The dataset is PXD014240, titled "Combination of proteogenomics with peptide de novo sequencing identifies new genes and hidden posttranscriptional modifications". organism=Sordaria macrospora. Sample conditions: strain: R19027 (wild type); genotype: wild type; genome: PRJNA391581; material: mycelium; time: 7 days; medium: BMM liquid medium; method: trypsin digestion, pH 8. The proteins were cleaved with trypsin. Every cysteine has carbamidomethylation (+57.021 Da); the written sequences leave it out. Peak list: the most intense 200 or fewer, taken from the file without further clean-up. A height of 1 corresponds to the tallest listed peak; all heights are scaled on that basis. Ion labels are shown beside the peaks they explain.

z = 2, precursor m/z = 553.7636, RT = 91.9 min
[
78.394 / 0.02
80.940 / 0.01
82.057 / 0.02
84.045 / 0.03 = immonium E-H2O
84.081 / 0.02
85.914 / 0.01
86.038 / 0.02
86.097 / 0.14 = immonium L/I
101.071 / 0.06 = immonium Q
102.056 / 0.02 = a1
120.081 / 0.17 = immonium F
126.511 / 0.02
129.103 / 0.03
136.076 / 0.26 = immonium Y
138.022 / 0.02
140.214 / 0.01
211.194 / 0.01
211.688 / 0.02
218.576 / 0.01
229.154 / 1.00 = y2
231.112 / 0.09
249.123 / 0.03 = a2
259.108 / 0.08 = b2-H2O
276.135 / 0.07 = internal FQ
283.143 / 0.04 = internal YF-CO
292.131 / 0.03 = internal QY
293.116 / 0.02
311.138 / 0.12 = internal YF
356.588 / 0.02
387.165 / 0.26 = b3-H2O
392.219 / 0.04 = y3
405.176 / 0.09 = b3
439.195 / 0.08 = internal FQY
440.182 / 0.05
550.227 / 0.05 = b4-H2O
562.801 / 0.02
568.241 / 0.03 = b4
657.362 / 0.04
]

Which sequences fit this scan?
EFQYFYPL [high, 95%]

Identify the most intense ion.
m/z 229.154 is identified as y2, representing the last 2 residues (PL), charge 1+.

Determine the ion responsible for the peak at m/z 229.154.
The identity of the m/z 229.154 peak is y2: the last 2 residues (PL), charge 1+.

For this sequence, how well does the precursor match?
Calculated m/z 553.7633 implies an error of +0.5 ppm.